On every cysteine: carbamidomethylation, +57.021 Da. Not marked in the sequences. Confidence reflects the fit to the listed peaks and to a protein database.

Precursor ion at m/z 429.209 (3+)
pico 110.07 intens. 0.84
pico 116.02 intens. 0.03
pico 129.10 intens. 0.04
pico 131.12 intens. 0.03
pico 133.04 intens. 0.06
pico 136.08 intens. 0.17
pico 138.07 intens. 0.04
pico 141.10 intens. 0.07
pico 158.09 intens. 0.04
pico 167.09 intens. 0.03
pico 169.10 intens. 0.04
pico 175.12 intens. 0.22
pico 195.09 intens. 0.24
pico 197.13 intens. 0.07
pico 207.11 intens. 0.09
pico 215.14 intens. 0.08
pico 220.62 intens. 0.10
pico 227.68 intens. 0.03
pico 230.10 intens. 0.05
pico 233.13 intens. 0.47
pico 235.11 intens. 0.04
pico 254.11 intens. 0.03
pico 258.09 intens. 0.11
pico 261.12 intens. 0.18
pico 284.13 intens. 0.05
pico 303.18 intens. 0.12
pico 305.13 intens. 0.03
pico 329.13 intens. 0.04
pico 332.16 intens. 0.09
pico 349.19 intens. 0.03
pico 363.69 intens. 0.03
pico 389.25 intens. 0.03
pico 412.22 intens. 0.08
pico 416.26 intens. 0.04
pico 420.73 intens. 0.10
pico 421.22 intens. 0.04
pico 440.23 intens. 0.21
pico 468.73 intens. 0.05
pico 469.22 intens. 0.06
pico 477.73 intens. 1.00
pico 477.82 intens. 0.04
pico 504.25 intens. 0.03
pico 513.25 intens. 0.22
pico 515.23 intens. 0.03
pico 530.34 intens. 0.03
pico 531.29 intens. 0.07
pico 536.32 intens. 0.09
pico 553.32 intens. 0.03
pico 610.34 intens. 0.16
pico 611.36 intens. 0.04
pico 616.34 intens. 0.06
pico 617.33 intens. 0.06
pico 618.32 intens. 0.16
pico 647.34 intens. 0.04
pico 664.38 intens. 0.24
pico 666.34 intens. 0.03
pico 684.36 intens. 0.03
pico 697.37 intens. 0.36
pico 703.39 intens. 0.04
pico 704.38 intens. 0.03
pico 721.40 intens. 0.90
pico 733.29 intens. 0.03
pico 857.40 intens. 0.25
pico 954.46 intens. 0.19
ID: PYAPCSGIHQR - firm
Modifications: only the fixed ones
Chemical formula: C55H84N18O16S
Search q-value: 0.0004
Source protein: Beta-1,3-galactosyl-O-glycosyl-glycoprotein beta-1,6-N-acetylglucosaminyltransferase 3 (GCNT3, O95395)
Protein's organism: Homo sapiens
Order taken from the database: P1-Y2
Identified fragments:
pico 110.07 intens. 0.84 <H immonium>
pico 116.02 intens. 0.03 <unassigned>
pico 129.10 intens. 0.04 <unassigned>
pico 131.12 intens. 0.03 <unassigned>
pico 133.04 intens. 0.06 <C(cam) immonium>
pico 136.08 intens. 0.17 <Y immonium>
pico 138.07 intens. 0.04 <unassigned>
pico 141.10 intens. 0.07 <internal-AP-CO>
pico 158.09 intens. 0.04 <y1-NH3>
pico 167.09 intens. 0.03 <unassigned>
pico 169.10 intens. 0.04 <internal-AP>
pico 175.12 intens. 0.22 <y1>
pico 195.09 intens. 0.24 <unassigned>
pico 197.13 intens. 0.07 <unassigned>
pico 207.11 intens. 0.09 <internal-YA-CO>
pico 215.14 intens. 0.08 <unassigned>
pico 220.62 intens. 0.10 <y3(2+)>
pico 227.68 intens. 0.03 <unassigned>
pico 230.10 intens. 0.05 <internal-PC-CO>
pico 233.13 intens. 0.47 <a2>
pico 235.11 intens. 0.04 <internal-YA>
pico 254.11 intens. 0.03 <unassigned>
pico 258.09 intens. 0.11 <internal-PC>
pico 261.12 intens. 0.18 <b2>
pico 284.13 intens. 0.05 <unassigned>
pico 303.18 intens. 0.12 <y2>
pico 305.13 intens. 0.03 <unassigned>
pico 329.13 intens. 0.04 <internal-APC>
pico 332.16 intens. 0.09 <b3>
pico 349.19 intens. 0.03 <y6(2+)>
pico 363.69 intens. 0.03 <unassigned>
pico 389.25 intens. 0.03 <unassigned>
pico 412.22 intens. 0.08 <unassigned>
pico 416.26 intens. 0.04 <unassigned>
pico 420.73 intens. 0.10 <unassigned>
pico 421.22 intens. 0.04 <unassigned>
pico 440.23 intens. 0.21 <y3>
pico 468.73 intens. 0.05 <y8-H2O(2+)>
pico 469.22 intens. 0.06 <y8-NH3(2+)>
pico 477.73 intens. 1.00 <y8(2+)>
pico 477.82 intens. 0.04 <unassigned>
pico 504.25 intens. 0.03 <y9-H2O(2+)>
pico 513.25 intens. 0.22 <y9(2+)>
pico 515.23 intens. 0.03 <unassigned>
pico 530.34 intens. 0.03 <unassigned>
pico 531.29 intens. 0.07 <unassigned>
pico 536.32 intens. 0.09 <unassigned>
pico 553.32 intens. 0.03 <y4>
pico 610.34 intens. 0.16 <y5>
pico 611.36 intens. 0.04 <unassigned>
pico 616.34 intens. 0.06 <unassigned>
pico 617.33 intens. 0.06 <unassigned>
pico 618.32 intens. 0.16 <unassigned>
pico 647.34 intens. 0.04 <unassigned>
pico 664.38 intens. 0.24 <unassigned>
pico 666.34 intens. 0.03 <unassigned>
pico 684.36 intens. 0.03 <unassigned>
pico 697.37 intens. 0.36 <y6>
pico 703.39 intens. 0.04 <unassigned>
pico 704.38 intens. 0.03 <unassigned>
pico 721.40 intens. 0.90 <unassigned>
pico 733.29 intens. 0.03 <b7>
pico 857.40 intens. 0.25 <y7>
pico 954.46 intens. 0.19 <y8>

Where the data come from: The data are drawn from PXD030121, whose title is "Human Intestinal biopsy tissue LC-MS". The biological source of the sample is Homo sapiens. Experimental condition: material: colon biopsy tissue; clinical group: severe ulcerative colitis; treatment: none (no infliximab history). Protein digestion was performed with trypsin. Instrument: Orbitrap Exploris 480, HCD.